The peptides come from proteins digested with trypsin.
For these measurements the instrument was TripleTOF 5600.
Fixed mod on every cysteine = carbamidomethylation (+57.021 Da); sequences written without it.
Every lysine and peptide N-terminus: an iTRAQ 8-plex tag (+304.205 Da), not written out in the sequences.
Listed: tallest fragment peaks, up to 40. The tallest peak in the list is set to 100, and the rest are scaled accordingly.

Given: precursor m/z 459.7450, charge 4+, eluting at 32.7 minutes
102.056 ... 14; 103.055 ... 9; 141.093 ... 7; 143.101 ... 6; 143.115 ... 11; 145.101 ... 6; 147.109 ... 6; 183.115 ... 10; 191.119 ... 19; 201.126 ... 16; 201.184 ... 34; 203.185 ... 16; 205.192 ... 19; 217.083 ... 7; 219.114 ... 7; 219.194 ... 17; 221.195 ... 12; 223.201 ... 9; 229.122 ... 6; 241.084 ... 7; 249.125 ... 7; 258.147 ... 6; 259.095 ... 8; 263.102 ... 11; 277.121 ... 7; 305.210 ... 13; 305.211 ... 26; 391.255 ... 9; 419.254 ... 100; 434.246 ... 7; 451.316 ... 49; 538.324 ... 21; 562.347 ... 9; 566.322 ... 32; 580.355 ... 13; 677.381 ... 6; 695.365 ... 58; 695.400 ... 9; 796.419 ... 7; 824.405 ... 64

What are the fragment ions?
451.316 (y1 +K) | 580.355 (y2 +E) | 419.254 (b1 +N) | 566.322 (b2 +F) | 695.365 (b3 +E) | 824.405 (b4 +E) | 562.347 (y2-18) | 677.381 (y3-18) | 391.255 (a1) | 538.324 (a2) | 191.119 (internal-AF-28) | 219.114 (internal-AF) | 263.102 (internal-FD) | 305.211 (intact tag)

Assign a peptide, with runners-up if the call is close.
NFEEVAFDEK
Estimated probability: 0.99

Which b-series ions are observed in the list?
b1, b2, b3 and b4.

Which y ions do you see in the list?
y1 and y2.

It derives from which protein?
Protein disulfide-isomerase (P4HB, A0ABI7YP54), residues 378 to 387.

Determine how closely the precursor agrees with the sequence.
That is an error of -2.9 ppm, since the calculated m/z is 459.7463.